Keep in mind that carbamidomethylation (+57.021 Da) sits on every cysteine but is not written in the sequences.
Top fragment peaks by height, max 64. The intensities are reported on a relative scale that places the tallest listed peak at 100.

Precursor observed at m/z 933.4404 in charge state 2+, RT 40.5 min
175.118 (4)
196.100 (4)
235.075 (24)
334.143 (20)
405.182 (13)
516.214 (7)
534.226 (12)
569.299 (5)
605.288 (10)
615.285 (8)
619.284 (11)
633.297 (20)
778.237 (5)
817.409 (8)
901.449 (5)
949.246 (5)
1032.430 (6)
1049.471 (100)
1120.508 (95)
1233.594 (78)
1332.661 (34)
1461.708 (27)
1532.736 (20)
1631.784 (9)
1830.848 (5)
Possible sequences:
* SM(+15.99)VAEVIAPFADEWER (0.99)
Modifications: oxidation on M2
Monoisotopic mass: 1864.8666 Da
Intensity explained: 94%
Cleavages seen: 9 of 15
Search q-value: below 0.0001
Protein: Aspartyl/glutamyl-tRNA(Asn/Gln) amidotransferase subunit B (gatB, A0A0D8FYL8)
Residues: 427-442
Taxon: Ferrimicrobium acidiphilum
Precursor neutral mass: 1864.866 Da
Residues the ladder does not order: S1-M2, P9-D12, E13-E15
Peak annotations:
175.118 y1
235.075 b2
334.143 b3
405.182 b4
516.214 b5-H2O
534.226 b5
615.285 b6-H2O
619.284 y4
633.297 b6
817.409 b8
901.449 prec-CH4SO++
1032.430 y8-NH3
1049.471 y8
1120.508 y9
1233.594 y10
1332.661 y11
1461.708 y12
1532.736 y13
1631.784 y14

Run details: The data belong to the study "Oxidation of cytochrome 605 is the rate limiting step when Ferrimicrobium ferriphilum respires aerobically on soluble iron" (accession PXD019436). Sample origin: Ferrimicrobium acidiphilum DSM 19497. The sample: strain: DSM 19497; material: cells. Digestion was done with trypsin. Fragment spectra were generated by HCD and measured on Orbitrap Fusion.